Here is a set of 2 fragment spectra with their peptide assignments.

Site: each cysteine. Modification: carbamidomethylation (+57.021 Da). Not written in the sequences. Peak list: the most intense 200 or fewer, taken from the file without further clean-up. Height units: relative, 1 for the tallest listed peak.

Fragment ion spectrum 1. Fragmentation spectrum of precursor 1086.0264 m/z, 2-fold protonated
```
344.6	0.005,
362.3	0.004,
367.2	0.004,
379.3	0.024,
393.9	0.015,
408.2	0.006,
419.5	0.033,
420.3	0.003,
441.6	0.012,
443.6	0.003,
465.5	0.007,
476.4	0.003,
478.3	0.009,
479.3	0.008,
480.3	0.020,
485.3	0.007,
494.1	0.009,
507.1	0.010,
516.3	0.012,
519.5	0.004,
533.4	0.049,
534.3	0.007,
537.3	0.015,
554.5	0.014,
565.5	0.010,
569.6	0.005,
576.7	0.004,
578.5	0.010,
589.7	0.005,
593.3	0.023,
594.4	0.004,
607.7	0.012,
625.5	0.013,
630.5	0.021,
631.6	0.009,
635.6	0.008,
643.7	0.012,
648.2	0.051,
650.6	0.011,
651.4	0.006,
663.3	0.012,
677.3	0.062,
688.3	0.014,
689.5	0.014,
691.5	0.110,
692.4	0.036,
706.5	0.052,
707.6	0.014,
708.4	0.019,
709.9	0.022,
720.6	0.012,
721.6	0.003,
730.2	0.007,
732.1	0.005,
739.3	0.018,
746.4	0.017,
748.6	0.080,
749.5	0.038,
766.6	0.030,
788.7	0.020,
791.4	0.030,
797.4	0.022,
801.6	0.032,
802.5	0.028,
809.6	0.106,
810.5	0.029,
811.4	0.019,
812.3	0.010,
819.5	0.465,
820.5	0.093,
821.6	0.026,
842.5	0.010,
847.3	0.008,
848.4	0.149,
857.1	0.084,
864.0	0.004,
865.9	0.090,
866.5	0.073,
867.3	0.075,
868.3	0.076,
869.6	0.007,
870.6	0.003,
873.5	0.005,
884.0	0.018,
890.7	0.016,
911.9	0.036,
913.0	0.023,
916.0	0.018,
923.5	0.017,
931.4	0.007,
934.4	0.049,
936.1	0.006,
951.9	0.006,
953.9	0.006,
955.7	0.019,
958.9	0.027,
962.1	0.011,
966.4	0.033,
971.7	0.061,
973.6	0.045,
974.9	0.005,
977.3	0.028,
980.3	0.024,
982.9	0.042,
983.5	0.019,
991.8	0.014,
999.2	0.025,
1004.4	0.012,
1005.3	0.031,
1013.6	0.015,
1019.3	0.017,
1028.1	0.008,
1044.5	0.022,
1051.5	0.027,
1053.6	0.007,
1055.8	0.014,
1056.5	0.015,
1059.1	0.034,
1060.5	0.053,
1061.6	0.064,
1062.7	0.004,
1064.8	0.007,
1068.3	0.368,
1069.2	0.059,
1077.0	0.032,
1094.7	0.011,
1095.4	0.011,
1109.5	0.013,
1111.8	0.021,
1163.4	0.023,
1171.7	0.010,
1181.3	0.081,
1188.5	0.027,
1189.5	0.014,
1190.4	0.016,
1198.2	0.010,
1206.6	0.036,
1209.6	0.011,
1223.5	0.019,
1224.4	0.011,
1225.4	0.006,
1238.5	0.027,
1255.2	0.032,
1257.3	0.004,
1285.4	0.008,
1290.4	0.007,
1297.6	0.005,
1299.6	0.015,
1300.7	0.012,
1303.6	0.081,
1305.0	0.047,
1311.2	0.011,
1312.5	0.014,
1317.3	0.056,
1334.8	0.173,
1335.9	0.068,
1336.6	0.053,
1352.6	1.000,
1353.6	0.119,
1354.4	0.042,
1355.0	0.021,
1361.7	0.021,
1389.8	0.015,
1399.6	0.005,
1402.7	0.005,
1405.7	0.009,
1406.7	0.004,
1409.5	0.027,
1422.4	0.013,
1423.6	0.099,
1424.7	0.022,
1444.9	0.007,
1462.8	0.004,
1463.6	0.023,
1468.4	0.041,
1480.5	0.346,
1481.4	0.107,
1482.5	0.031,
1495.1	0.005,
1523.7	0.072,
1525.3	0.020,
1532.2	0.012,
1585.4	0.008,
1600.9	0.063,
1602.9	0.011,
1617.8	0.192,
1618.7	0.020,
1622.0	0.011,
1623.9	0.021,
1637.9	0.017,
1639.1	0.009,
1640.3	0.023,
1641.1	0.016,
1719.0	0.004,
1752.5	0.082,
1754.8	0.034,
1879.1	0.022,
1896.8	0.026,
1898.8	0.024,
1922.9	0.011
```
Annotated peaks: 533.4 -> y5+ | 534.3 -> y5+ 13C | 648.2 -> y6+ | 691.5 -> b6+ | 692.4 -> b6+ 13C | 748.6 -> b7+ | 749.5 -> b7+ 13C | 791.4 -> a8+ | 801.6 -> b8-H2O+ | 809.6 -> y16++ | 819.5 -> b8+ | 820.5 -> b8+ 13C | 857.1 -> y17-H2O++ | 865.9 -> y17++ | 868.3 -> y8+ | 966.4 -> y9-NH3+ | 973.6 -> b10+ | 1060.5 -> b11+ | 1077.0 -> parent-H2O++ | 1181.3 -> y11-NH3+ | 1188.5 -> b12+ | 1189.5 -> b12+ 13C | 1238.5 -> y12-NH3+ | 1303.6 -> b13+ | 1334.8 -> y13-H2O+ | 1335.9 -> y13-H2O+ 13C | 1352.6 -> y13+ | 1353.6 -> y13+ 13C | 1423.6 -> y14+ | 1424.7 -> y14+ 13C | 1463.6 -> y15-NH3+ | 1480.5 -> y15+ | 1481.4 -> y15+ 13C | 1523.7 -> b15+ | 1617.8 -> y16+ | 1618.7 -> y16+ 13C | 1896.8 -> b19+
Proposed peptides: {"VIIDLHGAPGSQN[Deamidated]GYDNSGQK": "98%"}
Measured neutral mass: 2170.038 Da

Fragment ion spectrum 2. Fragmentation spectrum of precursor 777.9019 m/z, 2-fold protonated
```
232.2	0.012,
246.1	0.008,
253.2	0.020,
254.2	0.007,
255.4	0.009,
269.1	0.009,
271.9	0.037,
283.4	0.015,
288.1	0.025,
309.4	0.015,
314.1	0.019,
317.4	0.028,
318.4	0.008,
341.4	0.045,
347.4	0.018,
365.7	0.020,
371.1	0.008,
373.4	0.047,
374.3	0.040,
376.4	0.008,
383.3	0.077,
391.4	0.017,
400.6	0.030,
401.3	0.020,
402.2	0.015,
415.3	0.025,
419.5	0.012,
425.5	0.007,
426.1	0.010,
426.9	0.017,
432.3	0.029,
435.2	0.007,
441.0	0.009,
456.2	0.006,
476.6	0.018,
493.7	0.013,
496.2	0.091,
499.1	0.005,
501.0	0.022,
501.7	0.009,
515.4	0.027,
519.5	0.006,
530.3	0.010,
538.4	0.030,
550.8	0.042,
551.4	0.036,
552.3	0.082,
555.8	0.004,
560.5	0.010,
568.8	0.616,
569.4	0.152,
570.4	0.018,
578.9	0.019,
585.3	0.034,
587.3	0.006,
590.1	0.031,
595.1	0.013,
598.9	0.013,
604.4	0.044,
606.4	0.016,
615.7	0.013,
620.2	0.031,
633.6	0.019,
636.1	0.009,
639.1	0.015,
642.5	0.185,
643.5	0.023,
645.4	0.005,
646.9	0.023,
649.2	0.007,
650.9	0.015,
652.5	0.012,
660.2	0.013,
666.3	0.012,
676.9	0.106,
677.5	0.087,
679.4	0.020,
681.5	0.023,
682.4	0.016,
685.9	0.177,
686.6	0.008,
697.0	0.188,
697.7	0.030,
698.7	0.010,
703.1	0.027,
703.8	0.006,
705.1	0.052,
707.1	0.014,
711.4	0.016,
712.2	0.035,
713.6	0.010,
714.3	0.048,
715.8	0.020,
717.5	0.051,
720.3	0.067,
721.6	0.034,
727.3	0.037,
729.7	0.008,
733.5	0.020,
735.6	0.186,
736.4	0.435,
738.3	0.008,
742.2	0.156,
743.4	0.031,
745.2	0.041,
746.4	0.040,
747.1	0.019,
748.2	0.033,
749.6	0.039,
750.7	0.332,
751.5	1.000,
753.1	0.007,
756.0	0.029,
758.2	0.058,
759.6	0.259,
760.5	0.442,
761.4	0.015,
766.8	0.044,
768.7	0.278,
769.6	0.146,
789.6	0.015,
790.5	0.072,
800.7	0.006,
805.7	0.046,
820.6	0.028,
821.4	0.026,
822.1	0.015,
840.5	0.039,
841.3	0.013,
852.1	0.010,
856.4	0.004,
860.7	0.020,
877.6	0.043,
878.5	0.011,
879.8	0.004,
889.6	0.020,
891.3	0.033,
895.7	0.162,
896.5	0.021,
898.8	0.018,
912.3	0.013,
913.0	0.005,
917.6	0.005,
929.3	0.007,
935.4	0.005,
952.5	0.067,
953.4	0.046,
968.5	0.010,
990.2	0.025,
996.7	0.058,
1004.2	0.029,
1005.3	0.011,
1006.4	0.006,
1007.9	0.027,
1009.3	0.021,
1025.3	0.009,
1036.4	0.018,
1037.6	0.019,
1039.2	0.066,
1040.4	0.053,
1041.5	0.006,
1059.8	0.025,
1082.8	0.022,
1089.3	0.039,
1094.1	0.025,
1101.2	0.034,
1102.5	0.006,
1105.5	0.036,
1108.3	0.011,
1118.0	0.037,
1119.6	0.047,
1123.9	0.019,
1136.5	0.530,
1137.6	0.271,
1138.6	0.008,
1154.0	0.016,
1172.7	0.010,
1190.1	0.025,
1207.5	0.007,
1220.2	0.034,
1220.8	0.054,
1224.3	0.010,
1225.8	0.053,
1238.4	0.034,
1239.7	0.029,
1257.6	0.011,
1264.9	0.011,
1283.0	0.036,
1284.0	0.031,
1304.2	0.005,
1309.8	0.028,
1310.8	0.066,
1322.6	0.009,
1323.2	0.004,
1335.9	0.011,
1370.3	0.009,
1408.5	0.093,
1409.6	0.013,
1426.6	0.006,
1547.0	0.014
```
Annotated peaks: 271.9 -> b3+ | 568.8 -> y11++ | 642.5 -> y12++ | 676.9 -> y13-H2O++ | 685.9 -> y13++ | 697.0 -> y6+ | 768.7 -> parent-H2O++ | 952.5 -> y9+ | 953.4 -> y9+ 13C | 1105.5 -> b11-H2O+ | 1136.5 -> y11+ | 1137.6 -> y11+ 13C | 1238.4 -> b12+ | 1408.5 -> b14+ | 1409.6 -> b14+ 13C
Proposed peptides: {"LASFPSGPTHQDAVK": "98%"}
Measured neutral mass: 1553.789 Da

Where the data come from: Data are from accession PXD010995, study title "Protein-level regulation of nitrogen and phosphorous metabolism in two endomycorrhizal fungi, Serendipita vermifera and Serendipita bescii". Source species: Serendipita vermifera MAFF 305830. Sample conditions: method: 2D LC-MS/MS, LTQ Orbitrap. The protease used was trypsin. The fragment scans are low resolution (about ±0.5 m/z).